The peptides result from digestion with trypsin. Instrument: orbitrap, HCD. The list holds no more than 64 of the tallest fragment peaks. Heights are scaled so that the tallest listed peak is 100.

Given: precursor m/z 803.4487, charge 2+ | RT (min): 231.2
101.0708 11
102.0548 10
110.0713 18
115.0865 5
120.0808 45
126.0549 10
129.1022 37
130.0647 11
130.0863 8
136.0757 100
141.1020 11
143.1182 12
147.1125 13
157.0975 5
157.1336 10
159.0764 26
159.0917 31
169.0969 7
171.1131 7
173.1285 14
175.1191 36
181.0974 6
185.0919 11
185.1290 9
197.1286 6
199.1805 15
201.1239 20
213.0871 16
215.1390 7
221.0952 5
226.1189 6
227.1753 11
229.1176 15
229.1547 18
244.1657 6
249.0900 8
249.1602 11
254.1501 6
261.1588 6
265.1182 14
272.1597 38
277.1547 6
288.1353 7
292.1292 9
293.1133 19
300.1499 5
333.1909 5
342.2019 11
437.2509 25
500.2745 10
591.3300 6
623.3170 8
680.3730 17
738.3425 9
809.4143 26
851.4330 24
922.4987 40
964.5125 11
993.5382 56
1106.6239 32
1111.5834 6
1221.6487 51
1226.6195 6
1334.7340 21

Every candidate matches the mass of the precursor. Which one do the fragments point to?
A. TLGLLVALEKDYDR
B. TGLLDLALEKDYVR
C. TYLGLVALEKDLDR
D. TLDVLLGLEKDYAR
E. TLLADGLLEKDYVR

Result: B, TGLLDLALEKDYVR. Matches (b and y ions) = 5 for A, 12 for B, 2 for C, 2 for D and 6 for E.

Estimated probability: 99%
Ions assigned:
175.1191 → y1
437.2509 → y3
680.3730 → y5
809.4143 → y6
922.4987 → y7
993.5382 → y8
1106.6239 → y9
1221.6487 → y10
1334.7340 → y11
159.0764 → b2
272.1597 → b3
500.2745 → b5
254.1501 → b3-H2O
244.1657 → a3
143.1182 → int GL-CO
157.1336 → int LA-CO
171.1131 → int GL
185.1290 → int LA
199.1805 → int LL-CO
201.1239 → int LD-CO
227.1753 → int LL
229.1176 → int LD
342.2019 → int LLD
102.0548 → imm(E)
136.0757 → imm(Y)